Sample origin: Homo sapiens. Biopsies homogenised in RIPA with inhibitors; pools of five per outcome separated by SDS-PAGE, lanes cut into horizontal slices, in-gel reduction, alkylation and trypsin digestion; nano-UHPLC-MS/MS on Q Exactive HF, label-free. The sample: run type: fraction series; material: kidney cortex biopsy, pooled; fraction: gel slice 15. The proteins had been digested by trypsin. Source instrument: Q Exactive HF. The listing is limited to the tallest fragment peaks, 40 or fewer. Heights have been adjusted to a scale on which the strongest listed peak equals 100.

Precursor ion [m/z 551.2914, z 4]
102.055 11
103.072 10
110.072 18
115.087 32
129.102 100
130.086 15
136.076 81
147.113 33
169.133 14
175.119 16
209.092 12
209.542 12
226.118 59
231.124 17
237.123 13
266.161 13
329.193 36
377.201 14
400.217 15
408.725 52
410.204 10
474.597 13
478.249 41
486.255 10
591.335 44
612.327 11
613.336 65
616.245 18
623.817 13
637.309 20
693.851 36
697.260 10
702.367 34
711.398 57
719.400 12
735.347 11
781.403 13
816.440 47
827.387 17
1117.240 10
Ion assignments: 129.10 (y1-H2O+); 136.08 (imm(Y)); 226.12 (int PQ); 408.73 (y7++); 816.44 (y7+); 591.34 (y5+); 478.25 (y4+); 693.85 (b12++); 702.37 (y6-NH3+); 147.11 (y1+); 637.31 (b11++); 110.07 (imm(H)); 400.22 (y7-NH3++); 130.09 (y1-NH3+); 377.20 (y3+); 266.16 (b2+); 719.40 (y6+); 102.06 (imm(E))
Top hit: KHGTEEQKATYLPQLTTEK
Estimated probability: 0.90
Formula: C96H156N26O33
Cleavages seen: 8 of 18
Taxon: Homo sapiens
Observed mass: 2201.136 Da